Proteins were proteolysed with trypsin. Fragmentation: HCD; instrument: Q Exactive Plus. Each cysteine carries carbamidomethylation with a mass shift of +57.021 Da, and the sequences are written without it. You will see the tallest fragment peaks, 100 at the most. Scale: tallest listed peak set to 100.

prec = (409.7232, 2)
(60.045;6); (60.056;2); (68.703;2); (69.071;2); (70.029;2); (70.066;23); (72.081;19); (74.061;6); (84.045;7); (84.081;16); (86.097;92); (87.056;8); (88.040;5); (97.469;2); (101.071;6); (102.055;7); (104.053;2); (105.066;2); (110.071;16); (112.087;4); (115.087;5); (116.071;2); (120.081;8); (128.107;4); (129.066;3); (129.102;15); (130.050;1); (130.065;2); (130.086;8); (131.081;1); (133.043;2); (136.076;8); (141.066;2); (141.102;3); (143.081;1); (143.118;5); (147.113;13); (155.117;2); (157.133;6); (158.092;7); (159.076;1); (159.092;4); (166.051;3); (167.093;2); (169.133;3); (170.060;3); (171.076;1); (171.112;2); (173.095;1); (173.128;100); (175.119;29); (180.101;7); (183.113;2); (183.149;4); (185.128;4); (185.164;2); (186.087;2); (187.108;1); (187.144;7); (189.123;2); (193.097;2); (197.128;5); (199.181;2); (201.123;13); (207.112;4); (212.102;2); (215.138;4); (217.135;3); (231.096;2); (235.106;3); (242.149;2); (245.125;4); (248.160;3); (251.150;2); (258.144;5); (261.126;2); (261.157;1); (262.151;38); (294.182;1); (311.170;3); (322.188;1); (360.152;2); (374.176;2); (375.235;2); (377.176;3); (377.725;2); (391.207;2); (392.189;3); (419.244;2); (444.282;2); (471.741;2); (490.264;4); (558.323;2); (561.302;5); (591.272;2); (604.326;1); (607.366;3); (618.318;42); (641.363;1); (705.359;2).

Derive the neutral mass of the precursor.
817.432 Da; that is (m/z − 1.00728) times 2.

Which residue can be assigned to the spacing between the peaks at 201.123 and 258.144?
The match is glycine (G): gap 57.021, residue mass 57.021.

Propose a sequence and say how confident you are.
SIGAIDSR
Match probability: 99%
Lower-ranked matches: none

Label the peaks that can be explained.
a1 (60.045); immonium L/I (86.097); immonium D (88.040); internal GA-CO (101.071); immonium R-NH3 (112.087); internal GA (129.066); internal IG-CO (143.118); internal AI-CO (157.133); y1-NH3 (158.092); internal IG (171.112); a2 (173.128); y1 (175.119); b2-H2O (183.113); internal AI (185.128); b2 (201.123); internal IGA (242.149); y2-NH3 (245.125); b3 (258.144); y2 (262.151); b4-H2O (311.170); y3-NH3 (360.152); y3 (377.176); y4 (490.264); y5 (561.302); y6 (618.318)

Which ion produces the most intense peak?
m/z 173.128, ion a2, the first 2 residues (SI), charge 1+, minus CO.

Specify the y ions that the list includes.
y1, y2, y3, y4, y5 and y6.